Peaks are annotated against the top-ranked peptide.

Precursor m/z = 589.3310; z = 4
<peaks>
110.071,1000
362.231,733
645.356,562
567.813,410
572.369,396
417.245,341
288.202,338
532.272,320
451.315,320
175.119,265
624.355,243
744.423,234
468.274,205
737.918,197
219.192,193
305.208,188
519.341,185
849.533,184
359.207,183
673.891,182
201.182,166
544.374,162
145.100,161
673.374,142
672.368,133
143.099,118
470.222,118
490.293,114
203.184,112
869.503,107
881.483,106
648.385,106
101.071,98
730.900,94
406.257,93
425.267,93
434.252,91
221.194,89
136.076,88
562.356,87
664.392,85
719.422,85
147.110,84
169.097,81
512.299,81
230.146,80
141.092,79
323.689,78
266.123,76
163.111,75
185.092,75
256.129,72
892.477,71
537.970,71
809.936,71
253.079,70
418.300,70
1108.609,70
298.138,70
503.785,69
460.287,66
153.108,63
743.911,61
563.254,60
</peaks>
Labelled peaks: y1 (175.119), y2 (288.202), y3 (417.245), b1 (362.231), b3 (572.369), b6 (869.503), b7²⁺ (503.785), b8²⁺ (567.813), b9²⁺ (624.355), b10²⁺ (673.891), b11²⁺ (737.918), b12³⁺ (537.970), a3 (544.374), int PA (169.097), int HQ (266.123), int PAE (298.138), int PAEHQ (563.254), imm. Q (101.071), imm. H (110.071)
Best candidate: (+304.21)-GPLPAEHQIVQHVLNEIR, probability 90%
Theoretical neutral mass: 2353.3173 Da; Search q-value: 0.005; Protein match: SRA1/Sec31 domain-containing protein (C7M84_014419, A0A423STH5); Observed mass: 2353.295 Da; Residues the ladder does not order: P2-L3, P4-E6, V13-N15

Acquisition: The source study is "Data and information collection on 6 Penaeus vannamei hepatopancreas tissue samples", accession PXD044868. This sample is of Penaeus vannamei origin. Sample details: material: hepatopancreas; treatment: white spot syndrome virus infection; time: 12 h post infection. Peptides were generated by digestion with trypsin. Instrument | Q Exactive HF.